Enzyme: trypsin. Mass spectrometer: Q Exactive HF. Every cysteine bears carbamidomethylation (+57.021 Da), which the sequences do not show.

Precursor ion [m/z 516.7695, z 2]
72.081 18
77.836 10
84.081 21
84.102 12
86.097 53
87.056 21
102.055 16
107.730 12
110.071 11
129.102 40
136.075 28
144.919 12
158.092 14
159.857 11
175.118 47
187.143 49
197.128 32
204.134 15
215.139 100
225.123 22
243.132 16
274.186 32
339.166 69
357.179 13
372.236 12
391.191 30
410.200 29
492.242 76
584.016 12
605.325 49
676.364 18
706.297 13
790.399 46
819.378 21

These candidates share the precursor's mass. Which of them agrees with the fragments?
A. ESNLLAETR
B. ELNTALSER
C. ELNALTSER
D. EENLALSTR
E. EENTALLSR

The answer is ELNALTSER, option C. Matching b and y ions: 1 for A, 6 for B, 8 for C, 1 for D and 1 for E.

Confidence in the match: very strong
Annotated peaks:
mz,ion
175.12,y1 +R
391.19,y3 +SE
492.24,y4 +T
605.33,y5 +L
676.36,y6 +A
790.40,y7 +N
243.13,b2 +EL
357.18,b3 +N
158.09,y1-NH3
225.12,b2-H2O
339.17,b3-H2O
410.20,b4-H2O
102.06,a1
215.14,a2
86.10,Imm-L/I
87.06,Imm-N